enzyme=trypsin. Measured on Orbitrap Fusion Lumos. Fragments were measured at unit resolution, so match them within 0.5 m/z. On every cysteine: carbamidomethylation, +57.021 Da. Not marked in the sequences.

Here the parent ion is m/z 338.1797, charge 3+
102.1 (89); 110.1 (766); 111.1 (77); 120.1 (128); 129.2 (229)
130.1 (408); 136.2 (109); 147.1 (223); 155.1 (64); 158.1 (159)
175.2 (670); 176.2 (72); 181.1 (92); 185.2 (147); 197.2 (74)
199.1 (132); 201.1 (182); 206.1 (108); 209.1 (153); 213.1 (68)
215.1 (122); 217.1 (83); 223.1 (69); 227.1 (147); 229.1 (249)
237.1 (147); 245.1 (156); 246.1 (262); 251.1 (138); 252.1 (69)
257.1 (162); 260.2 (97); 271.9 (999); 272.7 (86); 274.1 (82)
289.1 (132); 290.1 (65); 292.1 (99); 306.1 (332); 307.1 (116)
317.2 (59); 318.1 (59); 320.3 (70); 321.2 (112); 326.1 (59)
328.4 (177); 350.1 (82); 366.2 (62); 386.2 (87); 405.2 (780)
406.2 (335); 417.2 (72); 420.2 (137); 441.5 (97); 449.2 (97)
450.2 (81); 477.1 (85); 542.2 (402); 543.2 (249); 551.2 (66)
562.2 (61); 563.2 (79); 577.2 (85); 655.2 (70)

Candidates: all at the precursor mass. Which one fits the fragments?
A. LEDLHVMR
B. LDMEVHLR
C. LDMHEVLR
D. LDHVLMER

LEDLHVMR, choice A.

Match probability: 99%
Peak identities:
271.9 y4²⁺
405.2 y3
110.1 imm(H)
175.2 y1
542.2 y4
306.1 y2
328.4 y5²⁺
289.1 y2-NH3
215.1 a2
655.2 y5